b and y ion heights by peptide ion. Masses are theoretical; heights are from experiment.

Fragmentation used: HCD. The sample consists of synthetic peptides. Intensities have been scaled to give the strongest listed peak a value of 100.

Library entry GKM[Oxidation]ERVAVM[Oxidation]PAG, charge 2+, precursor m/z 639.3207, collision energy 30
147.076 [12] = y2
186.124 [7] = b2
244.129 [100] = y3
391.165 [14] = y4
444.242 [7] = b8 2+
517.760 [50] = b9 2+
546.762 [12] = y10 2+
566.286 [11] = b10 2+
601.805 [26] = b11 2+
717.371 [4] = b6
788.408 [4] = b7
887.477 [21] = b8
945.482 [3] = y9
1034.512 [61] = b9
1092.518 [6] = y10

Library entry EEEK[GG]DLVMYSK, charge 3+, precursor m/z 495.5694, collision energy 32
147.113 [18] = y1
199.108 [2] = y3 2+
234.145 [59] = y2
259.092 [4] = b2
264.628 [3] = y4 2+
314.162 [3] = y5 2+
397.208 [54] = y3
528.249 [100] = y4
549.287 [1] = y8 2+
627.317 [49] = y5
630.273 [2] = b4
740.401 [7] = y6
745.300 [3] = b5
855.428 [6] = y7
858.384 [5] = b6

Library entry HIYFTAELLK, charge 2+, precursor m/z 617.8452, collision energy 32
147.113 [37] = y1
251.150 [88] = b2
260.197 [20] = y2
373.281 [12] = y3
414.214 [8] = b3
431.708 [2] = b7 2+
502.324 [6] = y4
549.316 [5] = y9 2+
561.282 [6] = b4
573.361 [4] = y5
662.330 [5] = b5
674.408 [9] = y6
733.367 [10] = b6
821.477 [19] = y7
862.409 [32] = b7
975.493 [21] = b8
984.540 [100] = y8
1088.578 [4] = b9
1097.624 [25] = y9

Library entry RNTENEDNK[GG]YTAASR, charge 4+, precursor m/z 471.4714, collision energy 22
167.098 [3] = y3 2+
175.119 [3] = y1
202.616 [9] = y4 2+
251.124 [6] = b4 2+
253.140 [14] = y5 2+
262.151 [20] = y2
271.151 [9] = b2
308.146 [4] = b5 2+
333.188 [70] = y3
334.672 [4] = y6 2+
372.199 [20] = b3
372.667 [8] = b6 2+
404.225 [100] = y4
405.850 [8] = b9 3+
430.181 [4] = b7 2+
455.741 [3] = y7 2+
460.204 [2] = b10 3+
487.202 [5] = b8 2+
493.887 [14] = b11 3+
501.242 [40] = b4
505.273 [87] = y5
512.762 [9] = y8 2+
570.276 [15] = y9 2+
608.271 [65] = b9 2+
615.284 [26] = b5
634.797 [10] = y10 2+
668.336 [15] = y6
689.803 [31] = b10 2+
691.818 [24] = y11 2+
740.327 [12] = b11 2+
744.327 [11] = b6
775.845 [5] = b12 2+
859.354 [7] = b7
973.397 [9] = b8

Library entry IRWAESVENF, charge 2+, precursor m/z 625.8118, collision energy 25
166.086 [34] = y1
270.192 [7] = b2
280.129 [44] = y2
372.195 [4] = b6 2+
409.172 [11] = y3
421.730 [7] = b7 2+
456.272 [3] = b3
486.251 [14] = b8 2+
508.240 [1] = y4
527.309 [11] = b4
595.272 [2] = y5
656.352 [29] = b5
743.383 [34] = b6
842.452 [81] = b7
971.495 [100] = b8
1085.537 [30] = b9

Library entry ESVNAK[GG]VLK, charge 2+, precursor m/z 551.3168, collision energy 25
147.113 [71] = y1
217.082 [18] = b2
260.197 [35] = y2
316.150 [6] = b3
359.265 [21] = y3
393.745 [19] = y6 2+
443.279 [31] = y7 2+
486.795 [17] = y8 2+
601.403 [40] = y4
672.440 [48] = y5
786.483 [100] = y6
842.437 [7] = b7
885.552 [33] = y7
955.521 [16] = b8

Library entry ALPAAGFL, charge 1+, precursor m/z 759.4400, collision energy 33
185.128 [5] = b2
279.170 [9] = y2
282.181 [29] = b3
336.192 [3] = y3
353.218 [11] = b4
407.229 [9] = y4
424.255 [13] = b5
478.266 [3] = y5
481.277 [12] = b6
575.319 [100] = y6
628.345 [11] = b7
688.403 [2] = y7

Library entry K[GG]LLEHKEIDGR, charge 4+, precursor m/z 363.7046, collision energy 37
175.119 [13] = y1
232.140 [100] = y2
347.167 [48] = y3
427.728 [7] = y7 2+
460.251 [15] = y4
548.791 [1] = y9 2+
589.294 [30] = y5
605.333 [3] = y10 2+
717.389 [10] = y6
854.448 [3] = y7
983.490 [2] = y8